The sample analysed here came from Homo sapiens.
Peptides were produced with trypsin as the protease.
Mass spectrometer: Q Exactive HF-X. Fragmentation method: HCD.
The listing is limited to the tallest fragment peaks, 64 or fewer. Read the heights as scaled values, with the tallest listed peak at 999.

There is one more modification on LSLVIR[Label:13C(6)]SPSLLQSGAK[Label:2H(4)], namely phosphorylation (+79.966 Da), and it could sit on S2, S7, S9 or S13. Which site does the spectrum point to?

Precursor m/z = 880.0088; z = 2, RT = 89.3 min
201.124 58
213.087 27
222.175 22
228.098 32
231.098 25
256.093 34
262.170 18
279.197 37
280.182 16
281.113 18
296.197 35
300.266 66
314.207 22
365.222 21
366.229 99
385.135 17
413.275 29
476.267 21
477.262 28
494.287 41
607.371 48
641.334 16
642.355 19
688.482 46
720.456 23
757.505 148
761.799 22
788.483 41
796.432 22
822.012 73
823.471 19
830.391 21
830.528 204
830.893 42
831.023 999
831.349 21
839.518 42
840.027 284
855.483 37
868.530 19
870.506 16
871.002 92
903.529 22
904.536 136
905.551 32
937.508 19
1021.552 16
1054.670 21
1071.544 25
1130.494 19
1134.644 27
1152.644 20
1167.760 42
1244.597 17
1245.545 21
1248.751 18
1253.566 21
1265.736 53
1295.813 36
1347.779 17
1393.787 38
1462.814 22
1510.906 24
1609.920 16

The modification is assigned to S7: LSLVIR[Label:13C(6)]S[Phospho]PSLLQSGAK[Label:2H(4)]. b7 at 855.483 and y9 at 904.536 can be matched with the modification on S7, but not with it on S9. Modification at S7 explains b2 at 201.124, b4 at 413.275 and b6 at 688.482; modification at S2 does not. With the modification on S7 there is a fit to y4 at 366.229, y9 at 904.536 and b11 at 1265.736; with it on S13 there is not.

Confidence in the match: almost certain
Peak labels:
222.175,y2
279.197,y3
366.229,y4
494.287,y5
607.371,y6
720.456,y7
904.536,y9
1071.544,y10
823.471,y15^2
201.124,b2
314.207,b3
413.275,b4
688.482,b6
855.483,b7
1152.644,b10
1265.736,b11
1393.787,b12
262.170,y3-NH3
477.262,y5-NH3
1248.751,y12-H3PO4
296.197,b3-H2O
757.505,b7-H3PO4
1021.552,b9-H2O
1054.670,b10-H3PO4
1134.644,b10-H2O
1167.760,b11-H3PO4
1295.813,b12-H3PO4
1462.814,b13-H2O
1510.906,b15-H3PO4
796.432,b15-NH3^2
831.023,p-H3PO4^2
871.002,p-H2O^2